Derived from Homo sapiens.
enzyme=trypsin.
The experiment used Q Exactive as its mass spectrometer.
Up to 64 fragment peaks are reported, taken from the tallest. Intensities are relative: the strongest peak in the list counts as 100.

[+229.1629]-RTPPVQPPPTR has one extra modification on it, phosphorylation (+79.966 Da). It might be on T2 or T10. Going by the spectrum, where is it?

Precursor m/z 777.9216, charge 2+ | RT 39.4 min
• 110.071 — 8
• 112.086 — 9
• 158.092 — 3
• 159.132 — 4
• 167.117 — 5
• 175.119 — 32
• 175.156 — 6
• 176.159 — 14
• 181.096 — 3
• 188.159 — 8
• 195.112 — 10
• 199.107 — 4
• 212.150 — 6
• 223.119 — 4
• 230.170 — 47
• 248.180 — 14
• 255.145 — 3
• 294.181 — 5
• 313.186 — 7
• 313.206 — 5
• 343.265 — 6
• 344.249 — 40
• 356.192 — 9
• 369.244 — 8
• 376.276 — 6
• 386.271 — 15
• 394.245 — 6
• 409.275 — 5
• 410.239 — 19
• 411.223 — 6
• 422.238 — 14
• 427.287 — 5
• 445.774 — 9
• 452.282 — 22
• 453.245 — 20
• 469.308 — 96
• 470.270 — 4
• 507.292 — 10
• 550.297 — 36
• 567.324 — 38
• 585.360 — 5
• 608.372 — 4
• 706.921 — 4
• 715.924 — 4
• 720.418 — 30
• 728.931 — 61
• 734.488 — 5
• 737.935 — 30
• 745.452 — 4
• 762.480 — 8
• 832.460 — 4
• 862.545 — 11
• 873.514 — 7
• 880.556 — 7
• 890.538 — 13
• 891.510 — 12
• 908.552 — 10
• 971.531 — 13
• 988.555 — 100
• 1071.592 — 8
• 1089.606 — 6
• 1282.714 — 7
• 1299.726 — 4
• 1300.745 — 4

What is seen for y4 at 470.270, y5 at 567.324 and y9 at 988.555 fits T2 and does not fit T10. The residue carrying it is T2: [+229.1629]-RT[+79.9663]PPVQPPPTR.

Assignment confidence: confident
Fragment annotation: {"112.086": "immonium R-NH3", "158.092": "y1-NH3", "167.117": "internal-PP-CO", "175.119": "y1", "181.096": "internal-PT-H2O", "195.112": "internal-PP", "199.107": "internal-PT", "230.170": "tag ion", "294.181": "internal-PPV", "356.192": "y3-NH3", "386.271": "b1", "422.238": "internal-PPVQ", "445.774": "b6-H3PO4^2+", "453.245": "y4-NH3", "469.308": "b2-H3PO4", "470.270": "y4", "550.297": "y5-NH3", "567.324": "y5", "728.931": "precursor-H3PO4^2+", "762.480": "b5-H3PO4", "890.538": "b6-H3PO4", "891.510": "y8", "971.531": "y9-NH3", "988.555": "y9", "1071.592": "y10-H3PO4"}